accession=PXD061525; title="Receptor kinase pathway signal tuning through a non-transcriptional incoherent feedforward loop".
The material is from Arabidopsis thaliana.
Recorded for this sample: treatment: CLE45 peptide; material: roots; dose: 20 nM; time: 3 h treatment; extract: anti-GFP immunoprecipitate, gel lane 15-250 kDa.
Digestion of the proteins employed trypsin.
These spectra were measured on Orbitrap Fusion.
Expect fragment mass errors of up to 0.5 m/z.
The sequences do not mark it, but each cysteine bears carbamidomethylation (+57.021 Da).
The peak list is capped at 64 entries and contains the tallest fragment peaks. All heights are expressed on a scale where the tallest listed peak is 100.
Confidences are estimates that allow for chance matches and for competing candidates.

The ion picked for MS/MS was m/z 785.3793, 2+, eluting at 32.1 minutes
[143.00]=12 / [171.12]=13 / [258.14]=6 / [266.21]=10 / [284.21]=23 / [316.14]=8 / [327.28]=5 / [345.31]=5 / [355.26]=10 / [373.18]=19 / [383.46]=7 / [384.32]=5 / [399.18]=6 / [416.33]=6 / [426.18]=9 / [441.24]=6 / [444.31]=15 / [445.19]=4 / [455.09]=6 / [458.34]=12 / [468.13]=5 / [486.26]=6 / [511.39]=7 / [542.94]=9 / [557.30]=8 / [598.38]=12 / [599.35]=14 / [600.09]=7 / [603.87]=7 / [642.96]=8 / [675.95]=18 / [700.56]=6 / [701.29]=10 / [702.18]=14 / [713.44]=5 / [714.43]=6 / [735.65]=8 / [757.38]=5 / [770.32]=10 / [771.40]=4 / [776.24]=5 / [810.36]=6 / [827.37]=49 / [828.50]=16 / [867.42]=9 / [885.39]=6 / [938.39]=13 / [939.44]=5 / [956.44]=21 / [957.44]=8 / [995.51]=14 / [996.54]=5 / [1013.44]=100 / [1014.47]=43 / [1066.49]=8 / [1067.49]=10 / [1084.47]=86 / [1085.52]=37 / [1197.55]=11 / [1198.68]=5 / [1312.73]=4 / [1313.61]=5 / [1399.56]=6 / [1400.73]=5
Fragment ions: {"284.21": "y2+", "598.38": "y5+", "713.44": "y6+", "770.32": "y7+", "827.37": "y8+", "956.44": "y9+", "1013.44": "y10+", "1084.47": "y11+", "542.94": "y11++", "1197.55": "y12+", "599.35": "y12++", "1312.73": "y13+", "1399.56": "y14+", "171.12": "b2+", "258.14": "b3+", "373.18": "b4+", "486.26": "b5+", "557.30": "b6+", "266.21": "y2-H2O+", "810.36": "y8-NH3+", "938.39": "y9-H2O+", "995.51": "y10-H2O+", "1066.49": "y11-H2O+", "1067.49": "y11-NH3+", "355.26": "b4-H2O+", "468.13": "b5-H2O+", "143.00": "a2+", "458.34": "a5+", "771.40": "y7+ M+1", "828.50": "y8+ M+1", "957.44": "y9+ M+1", "996.54": "y10-H2O+ M+1", "1014.47": "y10+ M+1", "1085.52": "y11+ M+1", "1198.68": "y12+ M+1", "1400.73": "y14+ M+1"}
Top candidate: GLSDLAGEGGDNTVHK - high, 99%
Mass error: +0.6 ppm
Explained intensity: 75%
Cleavages seen: 11 of 15
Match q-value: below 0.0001
Residues whose order the peaks leave open: G1-L2, N12-V14, H15-K16